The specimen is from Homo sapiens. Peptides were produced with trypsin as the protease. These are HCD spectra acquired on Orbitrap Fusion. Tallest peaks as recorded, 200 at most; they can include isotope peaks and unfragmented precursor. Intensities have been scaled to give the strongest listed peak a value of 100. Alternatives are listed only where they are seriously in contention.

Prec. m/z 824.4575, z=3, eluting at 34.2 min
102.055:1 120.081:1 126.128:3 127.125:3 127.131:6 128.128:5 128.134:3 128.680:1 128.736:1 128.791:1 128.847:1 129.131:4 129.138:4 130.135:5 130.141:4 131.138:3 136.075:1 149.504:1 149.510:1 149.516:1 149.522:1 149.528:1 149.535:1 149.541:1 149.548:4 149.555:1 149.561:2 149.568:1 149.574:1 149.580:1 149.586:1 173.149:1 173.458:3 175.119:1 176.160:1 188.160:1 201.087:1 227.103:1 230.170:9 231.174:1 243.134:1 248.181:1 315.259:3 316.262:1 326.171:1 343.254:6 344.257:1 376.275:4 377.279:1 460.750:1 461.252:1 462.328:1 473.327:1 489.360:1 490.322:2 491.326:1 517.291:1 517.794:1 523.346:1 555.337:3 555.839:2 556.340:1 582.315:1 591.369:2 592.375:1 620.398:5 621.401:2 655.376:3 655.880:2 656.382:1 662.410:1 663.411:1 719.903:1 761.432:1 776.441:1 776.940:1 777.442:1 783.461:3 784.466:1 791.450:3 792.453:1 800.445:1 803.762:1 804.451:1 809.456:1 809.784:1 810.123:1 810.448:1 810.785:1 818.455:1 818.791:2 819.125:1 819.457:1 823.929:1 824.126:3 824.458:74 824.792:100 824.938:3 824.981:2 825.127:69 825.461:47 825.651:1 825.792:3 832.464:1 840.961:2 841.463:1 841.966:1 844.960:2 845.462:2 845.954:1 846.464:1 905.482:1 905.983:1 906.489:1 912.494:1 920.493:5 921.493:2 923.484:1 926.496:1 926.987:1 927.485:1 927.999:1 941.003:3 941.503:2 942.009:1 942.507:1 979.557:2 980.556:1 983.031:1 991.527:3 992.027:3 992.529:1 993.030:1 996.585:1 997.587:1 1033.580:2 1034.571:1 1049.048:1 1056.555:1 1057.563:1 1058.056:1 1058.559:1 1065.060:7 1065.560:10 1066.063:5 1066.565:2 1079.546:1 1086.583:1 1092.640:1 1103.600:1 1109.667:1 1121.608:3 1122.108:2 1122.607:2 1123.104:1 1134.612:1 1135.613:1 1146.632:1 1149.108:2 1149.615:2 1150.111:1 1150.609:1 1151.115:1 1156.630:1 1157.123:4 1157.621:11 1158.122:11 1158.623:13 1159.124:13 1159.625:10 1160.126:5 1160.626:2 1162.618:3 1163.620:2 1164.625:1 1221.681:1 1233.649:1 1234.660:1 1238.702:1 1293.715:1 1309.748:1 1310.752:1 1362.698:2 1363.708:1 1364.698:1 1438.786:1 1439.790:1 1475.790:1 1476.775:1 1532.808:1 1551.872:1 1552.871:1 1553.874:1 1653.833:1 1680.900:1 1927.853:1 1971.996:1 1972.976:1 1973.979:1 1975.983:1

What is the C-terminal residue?
Lysine [K].

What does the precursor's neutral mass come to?
Subtract 1.00728 from the m/z and multiply the result by 3: 2470.351 Da.

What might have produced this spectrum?
(tmt)-IFTAEELEAEIGRYPFK(tmt) [near certain]

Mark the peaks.
E immonium = 102.055, F immonium = 120.081, reporter = 126.128, reporter = 127.125, reporter = 127.131, reporter = 128.128, reporter = 128.134, reporter = 129.131, reporter = 129.138, reporter = 130.135, reporter = 130.141, reporter = 131.138, Y immonium = 136.075, int(AE) = 201.087, intact tag = 230.170, intact tag isotope = 231.174, int(EL) = 243.134, a1 = 315.259, a1 isotope = 316.262, b1 = 343.254, b1 isotope = 344.257, y1 = 376.275, y1 isotope = 377.279, a2 = 462.328, b2 = 490.322, b2 isotope = 491.326, y2 = 523.346, y7^2+ = 555.337, y7^2+ isotope = 555.839, y7^2+ 2nd isotope = 556.340, b3 = 591.369, b3 isotope = 592.375, y3 = 620.398, y3 isotope = 621.401, y9^2+ = 655.376, y9^2+ isotope = 655.880, y9^2+ 2nd isotope = 656.382, b4 = 662.410, b4 isotope = 663.411, y10^2+ = 719.903, y11^2+ = 776.441, y11^2+ isotope = 776.940, y11^2+ 2nd isotope = 777.442, y4 = 783.461, y4 isotope = 784.466, b5 = 791.450, b5 isotope = 792.453, precursor-H2O^3+ = 818.455, precursor-NH3^3+ = 818.791, precursor-NH3^3+ isotope = 819.125, precursor-NH3^3+ 2nd isotope = 819.457, precursor^3+ = 824.458, precursor^3+ isotope = 824.792, precursor^3+ 2nd isotope = 825.127, precursor^3+ 3rd isotope = 825.461, y12^2+ = 840.961, y12^2+ isotope = 841.463, y12^2+ 2nd isotope = 841.966, b13^2+ = 844.960, b13^2+ isotope = 845.462, y13^2+ = 905.482, y13^2+ isotope = 905.983, y13^2+ 2nd isotope = 906.489, b6 = 920.493, b6 isotope = 921.493, b14^2+ = 926.496, y14^2+ = 941.003, y14^2+ isotope = 941.503, y14^2+ 2nd isotope = 942.009, y14^2+ 3rd isotope = 942.507, y6-NH3 = 979.557, y6-NH3 isotope = 980.556, y15^2+ = 991.527, y15^2+ isotope = 992.027, y15^2+ 2nd isotope = 992.529, y15^2+ 3rd isotope = 993.030, y6 = 996.585, y6 isotope = 997.587, b7 = 1033.580, y16-NH3^2+ = 1056.555, y16^2+ = 1065.060, y16^2+ isotope = 1065.560, y16^2+ 2nd isotope = 1066.063, y16^2+ 3rd isotope = 1066.565, y7-NH3 = 1092.640, y7 = 1109.667, b8 = 1162.618, b8 isotope = 1163.620, b8 2nd isotope = 1164.625, y8-NH3 = 1221.681, b9 = 1233.649, b9 isotope = 1234.660, y8 = 1238.702, y9 = 1309.748, y9 isotope = 1310.752, b10 = 1362.698, b10 isotope = 1363.708, y10 = 1438.786, y10 isotope = 1439.790, b11 = 1475.790, b12 = 1532.808, y11 = 1551.872, y11 isotope = 1552.871, y11 2nd isotope = 1553.874, y12 = 1680.900